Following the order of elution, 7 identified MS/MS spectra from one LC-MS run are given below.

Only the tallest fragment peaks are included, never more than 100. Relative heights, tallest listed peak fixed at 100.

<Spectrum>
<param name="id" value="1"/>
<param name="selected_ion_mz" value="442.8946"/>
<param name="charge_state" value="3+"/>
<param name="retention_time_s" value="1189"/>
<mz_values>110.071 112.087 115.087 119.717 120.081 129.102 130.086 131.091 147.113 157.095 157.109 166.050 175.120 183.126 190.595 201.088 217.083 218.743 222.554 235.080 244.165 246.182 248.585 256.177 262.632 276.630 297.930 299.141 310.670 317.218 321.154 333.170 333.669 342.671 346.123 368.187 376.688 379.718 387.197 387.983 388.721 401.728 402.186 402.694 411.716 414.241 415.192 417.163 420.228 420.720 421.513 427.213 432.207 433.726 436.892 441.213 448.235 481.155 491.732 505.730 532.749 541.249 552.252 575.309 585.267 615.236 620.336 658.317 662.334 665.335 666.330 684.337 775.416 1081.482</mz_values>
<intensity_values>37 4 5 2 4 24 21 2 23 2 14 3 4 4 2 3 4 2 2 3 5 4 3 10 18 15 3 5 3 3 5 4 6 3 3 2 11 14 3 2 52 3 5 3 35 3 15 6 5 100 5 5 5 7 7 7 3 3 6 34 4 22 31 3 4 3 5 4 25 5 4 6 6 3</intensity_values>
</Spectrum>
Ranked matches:
1. REEHLSEEAVK (0.99)
Formula: C55H91N17O21
Precursor mass error: +3.3 ppm
From protein: Aftiphilin (Aftph, A0A8I5ZX25)
Protein's organism: Rattus norvegicus
Peak annotations:
- 110.071: Imm-H
- 505.730: b8++
- 552.252: b4
- 662.334: y6
- 129.102: y1-H2O
- 147.113: y1
- 541.249: b9++
- 130.086: y1-NH3
- 276.630: b4++
- 415.192: b3
- 376.688: b6++
- 441.213: b7++
- 436.892: parent-H2O+++
- 775.416: y7
- 417.163: internal-SEEA
- 432.207: b7-H2O++
- 665.335: b5
- 333.170: b5++
- 112.087: Imm-R-NH3
- 246.182: y2
- 346.123: internal-SEE
- 575.309: y5
- 317.218: y3
- 387.197: a3
- 1081.482: b9
- 448.235: y8-NH3++
- 131.091: y1-NH3 isotope

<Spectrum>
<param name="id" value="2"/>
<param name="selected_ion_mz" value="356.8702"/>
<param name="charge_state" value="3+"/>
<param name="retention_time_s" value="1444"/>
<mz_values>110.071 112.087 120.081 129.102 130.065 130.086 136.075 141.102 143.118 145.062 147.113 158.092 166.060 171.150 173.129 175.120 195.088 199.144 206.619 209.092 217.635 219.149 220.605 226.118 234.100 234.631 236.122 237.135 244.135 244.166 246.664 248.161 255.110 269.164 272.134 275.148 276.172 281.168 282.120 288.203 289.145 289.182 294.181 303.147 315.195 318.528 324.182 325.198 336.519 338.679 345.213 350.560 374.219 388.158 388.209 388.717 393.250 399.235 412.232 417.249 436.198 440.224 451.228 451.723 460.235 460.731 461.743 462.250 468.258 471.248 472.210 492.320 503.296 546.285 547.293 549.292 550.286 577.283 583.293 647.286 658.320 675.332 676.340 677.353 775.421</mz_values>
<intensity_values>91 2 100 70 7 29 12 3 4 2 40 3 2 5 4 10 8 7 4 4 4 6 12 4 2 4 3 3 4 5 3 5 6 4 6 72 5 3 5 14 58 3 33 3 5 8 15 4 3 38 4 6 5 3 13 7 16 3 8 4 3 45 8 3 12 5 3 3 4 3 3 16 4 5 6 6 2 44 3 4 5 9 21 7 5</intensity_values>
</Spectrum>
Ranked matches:
1. DRPAHVVFK (0.99)
Formula: C49H77N15O12
Precursor mass error: +1.1 ppm
Peak annotations:
- 120.081: Imm-F
- 110.071: Imm-H
- 129.102: y1-H2O
- 289.145: b5++
- 440.224: b4
- 577.283: b5
- 147.113: y1
- 338.679: b6++
- 294.181: y2
- 130.086: y1-NH3
- 393.250: y3
- 492.320: y4
- 388.209: b7++
- 318.528: y8+++
- 412.232: a4
- 199.144: internal-VV
- 549.292: a5
- 272.134: b2
- 255.110: b2-NH3
- 276.172: y2-H2O
- 315.195: y5++
- 171.150: internal-VV-CO
- 775.421: b7
- 325.198: internal-RPA
- 461.743: b8++
- 399.235: y7++
- 237.135: internal-HV
- 246.664: y4++
- 112.087: Imm-R-NH3

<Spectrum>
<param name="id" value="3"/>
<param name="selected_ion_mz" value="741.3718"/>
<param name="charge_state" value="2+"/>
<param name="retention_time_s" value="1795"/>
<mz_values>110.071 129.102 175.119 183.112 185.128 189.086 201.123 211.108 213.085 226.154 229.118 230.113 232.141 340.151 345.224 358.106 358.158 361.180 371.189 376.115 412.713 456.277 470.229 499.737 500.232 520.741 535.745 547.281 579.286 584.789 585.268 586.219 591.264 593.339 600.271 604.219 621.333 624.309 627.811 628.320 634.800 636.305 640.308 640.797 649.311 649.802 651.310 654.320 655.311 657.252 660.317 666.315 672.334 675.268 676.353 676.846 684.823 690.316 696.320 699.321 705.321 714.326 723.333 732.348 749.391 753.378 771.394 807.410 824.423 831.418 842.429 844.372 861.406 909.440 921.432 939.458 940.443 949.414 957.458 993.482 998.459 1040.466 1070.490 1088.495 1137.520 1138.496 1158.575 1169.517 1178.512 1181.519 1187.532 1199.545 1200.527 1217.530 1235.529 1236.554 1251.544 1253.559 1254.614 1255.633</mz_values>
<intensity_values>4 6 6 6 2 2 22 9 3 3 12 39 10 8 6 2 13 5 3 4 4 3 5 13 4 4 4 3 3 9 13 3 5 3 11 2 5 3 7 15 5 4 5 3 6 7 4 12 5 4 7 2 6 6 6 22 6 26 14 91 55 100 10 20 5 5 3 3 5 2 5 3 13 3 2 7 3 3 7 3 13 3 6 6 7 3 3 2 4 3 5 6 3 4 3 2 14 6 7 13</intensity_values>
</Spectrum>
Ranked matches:
1. LAEGLHQGESDVAR (0.90)
Formula: C61H100N20O23
Precursor mass error: +1.4 ppm
Peak annotations:
- 998.459: y9
- 499.737: y9++
- 861.406: y8
- 654.320: b13++
- 584.789: y11++
- 1137.520: b11
- 649.311: y12++
- 345.224: y3
- 175.119: y1
- 684.823: y13++
- 640.308: y12-H2O++
- 621.333: b6
- 749.391: b7
- 110.071: Imm-H
- 547.281: y5
- 844.372: y8-NH3
- 371.189: b4
- 640.797: y12-NH3++
- 593.339: a6
- 185.128: b2

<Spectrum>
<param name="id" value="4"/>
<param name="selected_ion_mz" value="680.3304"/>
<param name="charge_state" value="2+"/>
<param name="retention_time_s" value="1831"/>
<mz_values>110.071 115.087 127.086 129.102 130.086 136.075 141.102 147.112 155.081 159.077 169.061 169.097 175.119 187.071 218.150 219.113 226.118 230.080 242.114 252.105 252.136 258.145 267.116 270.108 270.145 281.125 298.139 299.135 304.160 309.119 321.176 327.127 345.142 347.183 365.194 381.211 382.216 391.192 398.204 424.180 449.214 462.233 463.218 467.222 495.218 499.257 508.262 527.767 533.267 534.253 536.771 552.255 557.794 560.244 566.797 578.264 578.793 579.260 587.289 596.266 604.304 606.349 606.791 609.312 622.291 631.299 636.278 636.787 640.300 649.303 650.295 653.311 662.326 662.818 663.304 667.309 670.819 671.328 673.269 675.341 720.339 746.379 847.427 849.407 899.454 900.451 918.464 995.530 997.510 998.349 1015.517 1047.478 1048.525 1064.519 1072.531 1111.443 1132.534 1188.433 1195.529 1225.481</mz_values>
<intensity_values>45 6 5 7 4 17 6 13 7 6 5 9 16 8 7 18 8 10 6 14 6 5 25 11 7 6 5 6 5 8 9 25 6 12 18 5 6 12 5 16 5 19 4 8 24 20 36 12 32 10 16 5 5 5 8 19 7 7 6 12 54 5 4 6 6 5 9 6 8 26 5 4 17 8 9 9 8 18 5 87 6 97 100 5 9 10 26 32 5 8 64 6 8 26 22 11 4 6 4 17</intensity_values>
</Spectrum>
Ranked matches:
1. EGTGPATAAAAASER (0.99)
Formula: C54H90N18O23
Precursor mass error: +2.7 ppm
From protein: Protein mono-ADP-ribosyltransferase PARP12 (Parp12, A6IET7)
Protein's organism: Rattus norvegicus
Peak annotations:
- 847.427: y9
- 746.379: y8
- 675.341: y7
- 1015.517: y11
- 604.304: y6
- 508.262: y11++
- 533.267: y5
- 918.464: y10
- 327.127: b4-H2O
- 495.218: b6-H2O
- 1072.531: y12
- 499.257: y11-H2O++
- 462.233: y4
- 671.328: parent-H2O++
- 175.119: y1
- 424.180: b5-H2O
- 536.771: y12++
- 391.192: y3
- 527.767: y12-H2O++
- 596.266: b7-H2O
- 270.108: b3-H2O
- 900.451: y10-H2O
- 169.097: internal-PA
- 667.309: b8-H2O
- 226.118: internal-GPA
- 187.071: b2
- 155.081: internal-GP
- 270.145: internal-PAT
- 141.102: internal-PA-CO
- 159.077: a2
- 252.136: internal-PAT-H2O
- 345.142: b4
- 997.510: y11-H2O
- 127.086: internal-GP-CO
- 169.061: b2-H2O
- 304.160: y2

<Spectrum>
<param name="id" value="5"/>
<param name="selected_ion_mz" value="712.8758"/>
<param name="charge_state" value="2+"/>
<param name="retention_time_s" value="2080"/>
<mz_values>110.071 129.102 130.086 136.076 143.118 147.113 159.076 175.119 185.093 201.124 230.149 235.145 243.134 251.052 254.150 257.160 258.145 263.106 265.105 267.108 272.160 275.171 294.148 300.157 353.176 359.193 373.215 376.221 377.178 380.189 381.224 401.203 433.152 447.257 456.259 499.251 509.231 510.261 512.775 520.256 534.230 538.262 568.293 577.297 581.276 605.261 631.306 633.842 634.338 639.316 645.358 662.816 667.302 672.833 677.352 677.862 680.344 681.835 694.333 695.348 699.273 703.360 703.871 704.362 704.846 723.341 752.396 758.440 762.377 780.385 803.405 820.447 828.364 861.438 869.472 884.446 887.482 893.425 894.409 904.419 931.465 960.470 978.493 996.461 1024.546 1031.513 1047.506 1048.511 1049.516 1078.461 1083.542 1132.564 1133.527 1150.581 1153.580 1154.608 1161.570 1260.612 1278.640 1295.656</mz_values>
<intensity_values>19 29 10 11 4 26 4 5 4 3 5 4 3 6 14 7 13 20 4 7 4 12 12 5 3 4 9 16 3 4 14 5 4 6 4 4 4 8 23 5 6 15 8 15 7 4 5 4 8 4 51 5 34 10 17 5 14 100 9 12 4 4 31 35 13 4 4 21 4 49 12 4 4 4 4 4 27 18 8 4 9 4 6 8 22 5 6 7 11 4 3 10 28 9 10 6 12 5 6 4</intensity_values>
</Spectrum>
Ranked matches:
1. ASIEHELPTATQK (0.99)
Formula: C61H101N17O22
Precursor mass error: +4.4 ppm
From protein: Protein phosphatase 1 regulatory subunit 21 (Ppp1r21, F1LYZ8)
Protein's organism: Rattus norvegicus
Peak annotations:
- 645.358: y6
- 780.385: b7
- 704.362: parent-NH3++
- 667.302: b6
- 703.871: parent-H2O++
- 129.102: y1-H2O
- 887.482: y8
- 147.113: y1
- 512.775: y9++
- 1024.546: y9
- 758.440: y7
- 110.071: Imm-H
- 677.352: y12++
- 376.221: y3
- 538.262: b5
- 577.297: y10++
- 254.150: b3-H2O
- 258.145: y2-NH3
- 275.171: y2
- 1049.516: b10
- 1132.564: b11-H2O
- 1153.580: y10
- 130.086: y1-NH3
- 1150.581: b11
- 568.293: y10-H2O++
- 267.108: internal-EH
- 257.160: y2-H2O
- 1278.640: b12
- 447.257: y4
- 978.493: b9
- 401.203: b4
- 631.306: b12-NH3++
- 520.256: b5-H2O
- 1031.513: b10-H2O
- 1260.612: b12-H2O
- 359.193: y3-NH3
- 272.160: b3
- 752.396: a7
- 159.076: b2
- 960.470: b9-H2O
- 762.377: b7-H2O
- 633.842: y11++
- 869.472: y8-H2O
- 499.251: internal-PTATQ
- 243.134: internal-IE
- 201.124: internal-SI
Probably mixed in: RFDDAVVQSDM[Oxidation]K (2+), giving y2 294.148, b4 534.230, b7 803.405, b8 931.465, b10 1133.527

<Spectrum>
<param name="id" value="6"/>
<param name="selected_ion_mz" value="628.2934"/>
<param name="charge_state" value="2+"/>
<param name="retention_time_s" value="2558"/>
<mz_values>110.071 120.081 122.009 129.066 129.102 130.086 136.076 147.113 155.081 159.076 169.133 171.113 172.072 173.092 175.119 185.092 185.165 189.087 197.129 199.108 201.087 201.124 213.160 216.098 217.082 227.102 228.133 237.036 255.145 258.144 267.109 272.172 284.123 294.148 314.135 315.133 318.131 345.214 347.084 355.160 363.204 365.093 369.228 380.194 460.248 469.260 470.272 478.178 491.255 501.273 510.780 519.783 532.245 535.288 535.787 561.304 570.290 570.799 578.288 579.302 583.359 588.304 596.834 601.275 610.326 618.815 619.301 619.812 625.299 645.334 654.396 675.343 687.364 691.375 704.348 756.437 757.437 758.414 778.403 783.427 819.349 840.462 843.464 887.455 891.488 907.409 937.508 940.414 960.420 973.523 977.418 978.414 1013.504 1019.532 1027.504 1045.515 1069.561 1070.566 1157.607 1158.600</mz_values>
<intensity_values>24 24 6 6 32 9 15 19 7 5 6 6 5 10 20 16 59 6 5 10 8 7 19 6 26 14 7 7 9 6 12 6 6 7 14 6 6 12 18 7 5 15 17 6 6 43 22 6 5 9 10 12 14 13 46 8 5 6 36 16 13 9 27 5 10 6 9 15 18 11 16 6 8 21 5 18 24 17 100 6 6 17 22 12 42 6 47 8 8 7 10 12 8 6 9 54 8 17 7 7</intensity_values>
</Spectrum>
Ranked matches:
1. C[Methylthio]SQISLSQSTR (0.99)
Formula: C48H86N16O19S2
Precursor mass error: +2.1 ppm
From protein: Exopolyphosphatase PRUNE1 (Prune1, Q6AYG3)
Protein's organism: Rattus norvegicus
Peak annotations:
- 778.403: y7
- 891.488: y8
- 578.288: y5
- 691.375: y6
- 175.119: y1
- 347.084: b3-H2O
- 365.093: b3
- 501.273: y9-H2O++
- 237.036: b2
- 478.178: b4
- 122.009: a1
- 491.255: y4

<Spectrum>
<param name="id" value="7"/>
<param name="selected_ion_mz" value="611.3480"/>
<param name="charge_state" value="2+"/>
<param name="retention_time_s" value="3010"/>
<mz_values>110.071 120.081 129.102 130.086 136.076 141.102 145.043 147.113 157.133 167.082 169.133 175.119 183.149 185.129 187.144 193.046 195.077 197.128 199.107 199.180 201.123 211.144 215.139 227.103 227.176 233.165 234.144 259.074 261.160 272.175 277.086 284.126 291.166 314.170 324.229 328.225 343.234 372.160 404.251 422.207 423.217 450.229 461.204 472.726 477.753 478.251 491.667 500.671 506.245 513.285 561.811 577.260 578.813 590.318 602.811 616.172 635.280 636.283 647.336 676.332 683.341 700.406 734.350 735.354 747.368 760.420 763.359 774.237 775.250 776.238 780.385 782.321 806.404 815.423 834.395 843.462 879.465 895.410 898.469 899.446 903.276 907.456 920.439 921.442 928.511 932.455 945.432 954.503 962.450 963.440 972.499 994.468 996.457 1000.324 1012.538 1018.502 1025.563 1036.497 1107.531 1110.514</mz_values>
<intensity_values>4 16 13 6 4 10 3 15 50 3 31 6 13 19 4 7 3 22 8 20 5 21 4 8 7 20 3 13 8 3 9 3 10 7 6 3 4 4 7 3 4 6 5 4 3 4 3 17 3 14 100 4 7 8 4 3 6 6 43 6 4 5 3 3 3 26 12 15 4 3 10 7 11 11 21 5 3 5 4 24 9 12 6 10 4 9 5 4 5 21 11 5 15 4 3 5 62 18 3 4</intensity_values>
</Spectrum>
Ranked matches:
1. VPPIDTAANPVK (0.99)
Formula: C55H92N14O17
Precursor mass error: +4.1 ppm
From protein: Ring finger protein 213 (Rnf213, A0A8I6AKP6)
Protein's organism: Rattus norvegicus
Peak annotations:
- 561.811: y11++
- 1025.563: y10
- 169.133: a2
- 197.128: b2
- 147.113: y1
- 513.285: y10++
- 129.102: y1-H2O
- 815.423: y8
- 130.086: y1-NH3
- 700.406: y7
- 928.511: y9
- 343.234: y3
- 879.465: b9
Probably mixed in: LFEASVETGDR (2+), giving y1 175.119, b2 261.160, y5 577.260, b6 647.336, y7 763.359, y8 834.395, y9 963.440, y10 1110.514

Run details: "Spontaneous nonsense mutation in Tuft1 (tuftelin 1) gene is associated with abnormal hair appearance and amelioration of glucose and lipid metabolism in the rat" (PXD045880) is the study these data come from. The sample analysed here came from Rattus norvegicus. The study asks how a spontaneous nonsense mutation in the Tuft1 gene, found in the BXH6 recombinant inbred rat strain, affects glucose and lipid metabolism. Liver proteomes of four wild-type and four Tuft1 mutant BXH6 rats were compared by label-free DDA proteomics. Sample conditions: strain: BXH6 recombinant inbred; material: liver; genotype: wild type. Peptides were produced with trypsin as the protease. Spectra were acquired by HCD fragmentation; the instrument was Orbitrap Exploris 480.